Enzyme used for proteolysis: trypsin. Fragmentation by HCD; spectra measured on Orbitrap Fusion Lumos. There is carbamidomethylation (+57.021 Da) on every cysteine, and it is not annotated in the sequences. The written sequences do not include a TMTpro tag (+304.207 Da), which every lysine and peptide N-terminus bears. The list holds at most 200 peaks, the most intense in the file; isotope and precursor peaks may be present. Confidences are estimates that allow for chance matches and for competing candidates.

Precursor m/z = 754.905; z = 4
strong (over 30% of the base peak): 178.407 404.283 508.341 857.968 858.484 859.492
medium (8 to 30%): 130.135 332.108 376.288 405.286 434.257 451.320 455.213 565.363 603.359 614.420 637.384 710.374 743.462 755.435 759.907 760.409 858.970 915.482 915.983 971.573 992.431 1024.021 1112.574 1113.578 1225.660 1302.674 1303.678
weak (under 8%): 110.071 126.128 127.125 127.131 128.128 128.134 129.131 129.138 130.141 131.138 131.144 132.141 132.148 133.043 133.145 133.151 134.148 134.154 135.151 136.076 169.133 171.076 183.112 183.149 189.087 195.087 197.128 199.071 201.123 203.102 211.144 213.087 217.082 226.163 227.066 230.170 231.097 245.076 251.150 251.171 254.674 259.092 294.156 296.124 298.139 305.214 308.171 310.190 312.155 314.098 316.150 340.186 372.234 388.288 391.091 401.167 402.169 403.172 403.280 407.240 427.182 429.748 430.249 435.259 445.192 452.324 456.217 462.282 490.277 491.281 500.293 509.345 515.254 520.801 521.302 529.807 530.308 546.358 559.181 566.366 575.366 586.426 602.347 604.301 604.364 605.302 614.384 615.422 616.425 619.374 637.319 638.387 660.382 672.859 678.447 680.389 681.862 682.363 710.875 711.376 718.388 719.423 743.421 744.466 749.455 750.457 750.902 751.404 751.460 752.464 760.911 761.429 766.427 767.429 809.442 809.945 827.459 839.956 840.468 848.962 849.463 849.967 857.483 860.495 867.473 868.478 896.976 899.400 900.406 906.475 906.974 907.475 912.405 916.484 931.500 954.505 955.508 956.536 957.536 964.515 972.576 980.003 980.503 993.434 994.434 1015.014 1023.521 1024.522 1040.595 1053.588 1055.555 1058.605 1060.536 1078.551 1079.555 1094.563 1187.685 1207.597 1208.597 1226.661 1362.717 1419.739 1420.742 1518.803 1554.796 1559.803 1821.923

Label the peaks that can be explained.
451.32: y1
226.16: y1(2+)
508.34: y2
254.67: y2(2+)
637.38: y3
766.43: y4
867.47: y5
954.51: y6
1055.56: y7
1112.57: y8
1225.66: y9
1362.72: y10
681.86: y10(2+)
1419.74: y11
710.37: y11(2+)
1518.80: y12
759.91: y12(2+)
809.44: y13(2+)
857.97: y14(2+)
915.48: y15(2+)
980.00: y16(2+)
1023.52: y17(2+)
404.28: b1
614.42: b3
743.46: b4
858.48: b5
971.57: b6
1058.61: b7
1302.67: b9
619.37: y3-18
310.19: y3-18(2+)
849.46: y5-18
1094.56: y8-18
672.86: y10-18(2+)
750.90: y12-18(2+)
848.96: y14-18(2+)
906.48: y15-18(2+)
1015.01: y17-17(2+)
1040.60: b7-18
376.29: a1
586.43: a3
169.13: internal PV-28
171.08: internal TS-18
183.11: internal LS-18
183.15: internal PL-28
189.09: internal TS
195.09: internal GH
197.13: internal PV
199.07: internal SE-18
201.12: internal LS
203.10: internal TE-28
211.14: internal PL
213.09: internal DP
217.08: internal SE
227.07: internal ED-18
231.10: internal TE
245.08: internal ED
251.15: internal HL
259.09: internal EE
294.16: internal VGH
298.14: internal DLS-18
308.17: internal GHL
312.16: internal DPV
314.10: internal SED-18
316.15: internal DLS
332.11: internal SED
340.19: internal PLE
407.24: internal VGHL
445.19: internal EDLS
455.21: internal PLED
490.28: internal PVVGH
603.36: internal PVVGHL
110.07: immonium H
305.21: cleaved tag
126.13: reporter
127.13: reporter
127.13: reporter
128.13: reporter
128.13: reporter
129.13: reporter
129.14: reporter
130.14: reporter
130.14: reporter
131.14: reporter
131.14: reporter
132.14: reporter
132.15: reporter
133.15: reporter
133.15: reporter
134.15: reporter
134.15: reporter
135.15: reporter
405.29: b1+i
452.32: y1+i
456.22: internal PLED+i
491.28: internal PVVGH+i
509.35: y2+i
604.36: internal PVVGHL+i
615.42: b3+i
616.43: b3+2i
638.39: y3+i
682.36: y10(2+)+i
710.88: y11(2+)+i
711.38: y11(2+)+2i
744.47: b4+i
751.40: y12-18(2+)+i
760.41: y12(2+)+i
760.91: y12(2+)+2i
767.43: y4+i
809.95: y13(2+)+i
859.49: b5+i
860.50: b5+2i
868.48: y5+i
906.97: y15-18(2+)+i
907.48: y15-18(2+)+2i
915.98: y15(2+)+i
916.48: y15(2+)+2i
955.51: y6+i
972.58: b6+i
980.50: y16(2+)+i
1024.02: y17(2+)+i
1024.52: y17(2+)+2i
1113.58: y8+i
1226.66: y9+i
1303.68: b9+i
1420.74: y11+i

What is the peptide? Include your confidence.
VPLEDLSEDPVVGHLGTSTEEGK
ID confidence: high, 99%
Lower-ranked matches: none found